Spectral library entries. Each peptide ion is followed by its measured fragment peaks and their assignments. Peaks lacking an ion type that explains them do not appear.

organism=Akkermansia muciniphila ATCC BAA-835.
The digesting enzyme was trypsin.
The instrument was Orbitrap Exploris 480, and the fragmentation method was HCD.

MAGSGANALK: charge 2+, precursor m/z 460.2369
104.053=736 imm(M)
129.102=210 y1-H2O
130.086=78 y1-NH3
145.061=31 int GS
147.113=323 y1
175.090=748 a2
203.085=313 b2
242.187=89 y2-H2O
260.108=65 b3
260.197=682 y2
314.148=48 int GANA
314.207=75 y3-NH3
331.232=77 y3
350.192=27 y8-H2O(2+)
428.251=25 y4-NH3
445.277=75 y4
516.318=52 y5
573.335=193 y6
660.370=145 y7
699.377=68 y8-H2O
717.389=999 y8
770.422=42 y9-H2O
788.426=696 y9
Reliability: 0.99